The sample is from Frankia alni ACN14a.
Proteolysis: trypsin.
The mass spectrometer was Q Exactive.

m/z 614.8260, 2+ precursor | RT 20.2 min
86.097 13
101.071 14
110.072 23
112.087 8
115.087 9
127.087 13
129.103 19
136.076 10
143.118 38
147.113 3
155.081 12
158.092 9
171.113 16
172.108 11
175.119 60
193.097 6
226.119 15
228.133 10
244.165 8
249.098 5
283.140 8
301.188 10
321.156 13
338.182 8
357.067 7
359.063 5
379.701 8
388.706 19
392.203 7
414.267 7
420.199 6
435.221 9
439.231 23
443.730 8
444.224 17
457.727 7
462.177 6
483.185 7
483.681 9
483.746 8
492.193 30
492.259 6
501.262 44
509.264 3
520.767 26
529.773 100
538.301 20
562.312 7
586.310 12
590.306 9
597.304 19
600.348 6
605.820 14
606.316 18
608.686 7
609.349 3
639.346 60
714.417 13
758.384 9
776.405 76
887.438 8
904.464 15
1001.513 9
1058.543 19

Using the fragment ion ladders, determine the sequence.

Precursor m/z = 614.8260, charge = 2+, neutral mass = 1227.637 Da.

y ions read from the C-terminal end; the starting point is water plus a proton (19.018):
y1 175.119: +156.101 = R
y2 338.182: +163.063 = Y
y3 439.231: +101.049 = T
y4 538.301: +99.070 = V
y5 639.346: +101.045 = T
y6 776.405: +137.059 = H
y7 904.464: +128.059 = Q
y8 1001.513: +97.049 = P
y9 1058.543: +57.030 = G
Gap between the last y ion and the whole peptide (MH+): 170.10 = maybe A + V, or G + L/I; order not shown

b ions in order from the N-terminus, measured from a proton (1.007):
b2 171.113: +170.106 = maybe A + V, or G + L/I; order not shown
b3 228.133: +57.020 = G
b ion 590.306: +362.173 = a gap that this step does not resolve

Result: <170.106>GPQHTVTYR, incomplete where a mass is shown.

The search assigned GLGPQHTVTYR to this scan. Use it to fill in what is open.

The gap of 170.106 is GL, calculated 170.106.
Total: 1227.636 Da calculated, 1227.637 Da from the precursor.

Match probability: 0.99
Fragment assignments: imm L/I (86.10), imm Q (101.07), imm H (110.07), imm R-NH3 (112.09), int GP-CO (127.09), imm Y (136.08), a2 (143.12), int GP (155.08), y1-NH3 (158.09), b2 (171.11), y1 (175.12), int PQ (226.12), b3 (228.13), int GPQ (283.14), y2-NH3 (321.16), y2 (338.18), y6-H2O++ (379.70), y6++ (388.71), int GPQH (420.20), y3 (439.23), y7-H2O++ (443.73), y7-NH3++ (444.22), y8-H2O++ (492.26), y8++ (501.26), y9-H2O++ (520.77), y9++ (529.77), y4 (538.30), a6 (562.31), y10++ (586.31), b6 (590.31), prec-H2O++ (605.82), prec-NH3++ (606.32), y5 (639.35), y6 (776.41), y7-NH3 (887.44), y7 (904.46), y8 (1001.51), y9 (1058.54)